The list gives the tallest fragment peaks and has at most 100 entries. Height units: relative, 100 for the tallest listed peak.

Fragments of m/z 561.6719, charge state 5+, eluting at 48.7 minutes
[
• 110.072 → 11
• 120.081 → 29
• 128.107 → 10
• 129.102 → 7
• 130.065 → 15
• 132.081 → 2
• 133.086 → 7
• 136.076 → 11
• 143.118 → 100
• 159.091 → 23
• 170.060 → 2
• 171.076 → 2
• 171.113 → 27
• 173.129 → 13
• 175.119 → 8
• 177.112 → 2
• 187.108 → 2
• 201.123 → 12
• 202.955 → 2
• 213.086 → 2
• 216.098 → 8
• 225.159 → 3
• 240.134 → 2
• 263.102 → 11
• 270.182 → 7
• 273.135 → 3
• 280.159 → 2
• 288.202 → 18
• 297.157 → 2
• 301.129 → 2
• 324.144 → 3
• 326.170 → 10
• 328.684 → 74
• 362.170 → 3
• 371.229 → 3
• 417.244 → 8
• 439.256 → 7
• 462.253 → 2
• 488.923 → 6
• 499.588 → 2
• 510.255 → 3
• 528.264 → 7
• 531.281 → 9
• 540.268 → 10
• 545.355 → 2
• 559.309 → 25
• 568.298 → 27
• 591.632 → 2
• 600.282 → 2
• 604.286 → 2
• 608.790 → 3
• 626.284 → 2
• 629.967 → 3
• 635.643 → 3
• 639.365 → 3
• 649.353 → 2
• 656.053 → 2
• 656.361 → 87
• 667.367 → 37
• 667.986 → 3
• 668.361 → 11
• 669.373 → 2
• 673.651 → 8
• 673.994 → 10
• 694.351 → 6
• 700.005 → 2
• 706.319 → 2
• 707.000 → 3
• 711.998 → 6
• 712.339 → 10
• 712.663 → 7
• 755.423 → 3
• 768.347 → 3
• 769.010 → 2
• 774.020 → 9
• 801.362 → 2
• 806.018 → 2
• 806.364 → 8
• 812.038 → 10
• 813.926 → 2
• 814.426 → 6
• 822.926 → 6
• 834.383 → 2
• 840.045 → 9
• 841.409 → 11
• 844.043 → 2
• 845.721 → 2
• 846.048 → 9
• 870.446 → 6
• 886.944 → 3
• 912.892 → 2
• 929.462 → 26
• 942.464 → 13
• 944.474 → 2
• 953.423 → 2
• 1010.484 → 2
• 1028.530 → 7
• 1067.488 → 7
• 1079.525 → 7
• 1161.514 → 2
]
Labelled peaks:
  175.119 y1
  288.202 y2
  417.244 y3
  531.281 y4
  694.351 y5
  841.409 y6
  942.464 y7
  1079.525 y8
  540.268 y8(2+)
  608.790 y9(2+)
  886.944 y13(2+)
  591.632 y13(3+)
  673.651 y15(3+)
  1067.488 y16(2+)
  711.998 y16(3+)
  774.020 y17(3+)
  812.038 y18(3+)
  845.721 y19(3+)
  171.113 b2
  270.182 b3
  371.229 b4
  600.282 y9-NH3(2+)
  143.118 a2
  110.072 Imm-H
  120.081 Imm-F
  136.076 Imm-Y
  159.091 Imm-W
  712.339 y16(3+) 13C
Suggested sequence: GIVTNWDDMEKIWHHTFYNELR
Confidence: firm, 99%
Lower-ranked matches: n/a
Modifications: none; Formula: C128H182N34O36S; Explained intensity: 39%; Backbone bonds with an ion: 16 of 21; Precursor neutral mass: 2803.323 Da

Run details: Material from Homo sapiens was analysed. Experimental condition: strain: HUVEC; material: endothelial cell lysate immunoprecipitate; genotype: p130Cas 15F mutant overexpression; treatment: untreated; time: 0 min; extract: p130Cas IP; method: nanoLC-MS/MS Q Exactive, label-free DDA. Fragmentation by HCD.